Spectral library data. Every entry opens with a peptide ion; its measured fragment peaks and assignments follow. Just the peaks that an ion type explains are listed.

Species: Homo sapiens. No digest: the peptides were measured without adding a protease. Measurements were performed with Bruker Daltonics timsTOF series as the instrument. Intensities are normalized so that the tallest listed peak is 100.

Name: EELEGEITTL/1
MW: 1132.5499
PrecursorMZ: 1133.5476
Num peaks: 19
401.198 5 int(GEIT)
429.193 9 int(ELEG)
473.220 5 a4
501.217 21 b4
530.240 8 a5
540.225 26 b5-H2O
558.234 16 b5
615.323 8 y6-H2O
633.331 11 y6
659.276 9 a6
669.267 48 b6-H2O
687.276 100 b6
772.366 27 a7
782.344 11 b7-H2O
800.357 81 b7
875.460 21 y8
883.398 36 b8-H2O
901.401 41 b8
984.442 32 b9-H2O
Estimated confidence: secure

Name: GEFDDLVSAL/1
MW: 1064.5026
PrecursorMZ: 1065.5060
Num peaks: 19
344.142 12 int(DDL)
378.125 35 int(FDD)
443.206 14 int(DDLV)
449.163 16 b4
491.208 20 int(FDDL)
507.165 7 int(EFDD)
546.178 31 b5-H2O
564.189 37 b5
649.277 48 a6
659.264 31 b6-H2O
677.273 100 b6
748.347 37 a7
758.331 25 b7-H2O
776.341 64 b7
845.360 12 b8-H2O
863.375 27 b8
916.398 19 b9-H2O
934.410 18 b9
1047.493 8 precursor-H2O
Estimated confidence: secure

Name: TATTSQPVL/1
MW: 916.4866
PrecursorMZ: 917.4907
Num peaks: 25
231.165 5 y2
274.134 9 b3
328.217 29 y3
357.174 28 b4-H2O
358.173 6 b4-H2O M+1
375.177 9 b4
418.189 14 int(TTSQ)
438.268 18 y4-H2O
439.261 26 y4-NH3
444.204 37 b5-H2O
456.277 28 y4
462.219 23 b5
526.271 15 y5-NH3
543.301 10 y5
562.275 9 a6
572.265 85 b6-H2O
590.273 100 b6
627.334 7 y6-NH3
644.341 8 y6
669.314 16 b7-H2O
687.329 18 b7
745.405 9 y7
768.368 10 b8-H2O
786.395 24 b8
900.435 18 precursor-NH3
Estimated confidence: secure